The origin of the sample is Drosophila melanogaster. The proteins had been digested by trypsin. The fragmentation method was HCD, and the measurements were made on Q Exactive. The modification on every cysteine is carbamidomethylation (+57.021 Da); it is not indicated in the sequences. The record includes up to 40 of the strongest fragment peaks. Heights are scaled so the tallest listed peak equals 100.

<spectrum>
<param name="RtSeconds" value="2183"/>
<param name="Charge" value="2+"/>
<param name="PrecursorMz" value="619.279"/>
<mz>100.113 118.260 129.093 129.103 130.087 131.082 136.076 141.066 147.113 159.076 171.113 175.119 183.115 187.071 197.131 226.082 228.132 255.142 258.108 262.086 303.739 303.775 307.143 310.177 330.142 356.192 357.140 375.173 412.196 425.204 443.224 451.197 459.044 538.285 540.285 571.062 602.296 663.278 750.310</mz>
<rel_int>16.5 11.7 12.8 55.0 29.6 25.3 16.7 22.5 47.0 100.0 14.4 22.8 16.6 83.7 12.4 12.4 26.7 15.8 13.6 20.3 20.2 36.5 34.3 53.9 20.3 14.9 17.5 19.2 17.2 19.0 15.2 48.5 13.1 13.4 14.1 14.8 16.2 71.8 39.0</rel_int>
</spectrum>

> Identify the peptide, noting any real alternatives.
LNM[Oxidation]LSPDGSCK - 0.99

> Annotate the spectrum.
y1-H2O: 129.103
y1-NH3: 130.087
y1: 147.113
b2: 228.132
y2: 307.143
int(SPDG): 357.140
b3: 375.173
y4: 451.197
y6: 663.278
y7: 750.310

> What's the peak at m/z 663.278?
The ion at m/z 663.278 is y6, corresponding to the last 6 residues (PDGSCK), charge 1+.

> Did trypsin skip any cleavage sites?
No site was missed.

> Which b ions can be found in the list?
b2 and b3.